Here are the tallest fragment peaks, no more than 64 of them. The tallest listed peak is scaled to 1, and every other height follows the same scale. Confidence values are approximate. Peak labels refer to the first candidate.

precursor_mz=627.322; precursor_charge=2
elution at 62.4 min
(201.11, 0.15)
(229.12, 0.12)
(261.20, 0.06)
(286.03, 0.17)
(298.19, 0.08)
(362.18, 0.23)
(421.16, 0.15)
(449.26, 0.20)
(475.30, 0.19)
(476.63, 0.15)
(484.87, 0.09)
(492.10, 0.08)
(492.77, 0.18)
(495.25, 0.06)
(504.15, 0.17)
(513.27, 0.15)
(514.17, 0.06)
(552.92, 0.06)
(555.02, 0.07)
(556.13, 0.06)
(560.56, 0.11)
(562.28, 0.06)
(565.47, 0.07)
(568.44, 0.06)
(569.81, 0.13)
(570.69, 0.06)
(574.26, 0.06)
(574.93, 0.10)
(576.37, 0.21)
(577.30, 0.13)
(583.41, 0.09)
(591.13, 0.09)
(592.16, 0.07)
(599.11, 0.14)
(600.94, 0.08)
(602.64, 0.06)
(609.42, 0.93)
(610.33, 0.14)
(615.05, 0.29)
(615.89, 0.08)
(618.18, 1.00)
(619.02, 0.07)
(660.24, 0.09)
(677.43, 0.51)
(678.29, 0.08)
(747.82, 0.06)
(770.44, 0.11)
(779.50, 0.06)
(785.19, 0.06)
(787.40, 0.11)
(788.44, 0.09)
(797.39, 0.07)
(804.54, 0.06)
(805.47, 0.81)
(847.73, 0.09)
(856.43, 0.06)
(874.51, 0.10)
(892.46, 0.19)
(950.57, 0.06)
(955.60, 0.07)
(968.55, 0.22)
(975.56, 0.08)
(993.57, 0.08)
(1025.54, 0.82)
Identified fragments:
- y2, 261.20
- y3, 362.18
- y4, 475.30
- y5, 576.37
- y6, 677.43
- y7, 805.47
- y8, 968.55
- y8^2, 484.87
- y9, 1025.54
- y9^2, 513.27
- y10^2, 569.81
- b2, 229.12
- b3, 286.03
- b4, 449.26
- b6, 678.29
- b7, 779.50
- b8, 892.46
- b9, 993.57
- y8-H2O, 950.57
- b8-H2O, 874.51
- b9-H2O, 975.56
- a2, 201.11
- a4, 421.16
- precursor-H2O^2, 618.18
Best candidate: DLGYQTTLTNK - 99%
Modified residues: none
Theoretical neutral mass: 1252.6299 Da
Intensity explained: 56%
Backbone bonds with an ion: 9 of 10
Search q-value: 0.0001
Source protein: Uncharacterized protein (NWMN_1278, A0A0H3K8J2)
Precursor neutral mass: 1252.629 Da
Stretches of unproven order: N10-K11

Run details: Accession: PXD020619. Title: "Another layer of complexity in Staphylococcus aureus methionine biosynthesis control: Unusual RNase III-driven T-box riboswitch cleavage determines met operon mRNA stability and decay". Species sampled: Staphylococcus aureus subsp. aureus str. Newman. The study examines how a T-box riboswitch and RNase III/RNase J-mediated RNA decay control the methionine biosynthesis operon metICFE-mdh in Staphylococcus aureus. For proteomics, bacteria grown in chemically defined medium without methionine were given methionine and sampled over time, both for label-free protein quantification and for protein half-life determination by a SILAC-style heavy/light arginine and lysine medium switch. Digestion enzyme: trypsin. The fragments were produced by CID. The fragment scans are low resolution (about ±0.5 m/z).